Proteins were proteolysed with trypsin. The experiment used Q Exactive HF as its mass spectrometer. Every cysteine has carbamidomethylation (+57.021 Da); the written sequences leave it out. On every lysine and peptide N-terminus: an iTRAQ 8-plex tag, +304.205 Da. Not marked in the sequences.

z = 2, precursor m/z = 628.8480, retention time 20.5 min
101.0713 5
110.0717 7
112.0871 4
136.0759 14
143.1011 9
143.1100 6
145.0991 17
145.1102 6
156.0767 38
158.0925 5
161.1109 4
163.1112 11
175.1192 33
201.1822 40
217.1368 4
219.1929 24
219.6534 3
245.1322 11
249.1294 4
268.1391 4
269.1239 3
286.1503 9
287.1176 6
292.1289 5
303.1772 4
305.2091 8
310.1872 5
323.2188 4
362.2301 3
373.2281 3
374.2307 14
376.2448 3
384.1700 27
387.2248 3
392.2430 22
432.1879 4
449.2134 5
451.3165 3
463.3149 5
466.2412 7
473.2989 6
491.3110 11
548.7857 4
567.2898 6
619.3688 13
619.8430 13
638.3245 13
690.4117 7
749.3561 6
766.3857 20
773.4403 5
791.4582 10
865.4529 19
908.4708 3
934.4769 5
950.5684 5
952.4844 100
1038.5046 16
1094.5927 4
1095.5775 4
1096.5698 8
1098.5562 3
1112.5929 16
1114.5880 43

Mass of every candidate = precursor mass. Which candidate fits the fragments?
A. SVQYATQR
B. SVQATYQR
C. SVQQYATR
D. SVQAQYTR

B - SVQATYQR.

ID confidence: firm
Assigned peaks: 101.0713: imm Q, 112.0871: imm R-NH3, 136.0759: imm Y, 158.0925: y1-NH3, 175.1192: y1, 286.1503: y2-NH3, 303.1772: y2, 392.2430: b1, 449.2134: y3-NH3, 463.3149: a2, 466.2412: y3, 473.2989: b2-H2O, 491.3110: b2, 567.2898: y4, 619.3688: b3, 619.8430: precursor-H2O++, 638.3245: y5, 690.4117: b4, 749.3561: y6-NH3, 766.3857: y6, 773.4403: b5-H2O, 791.4582: b5, 865.4529: y7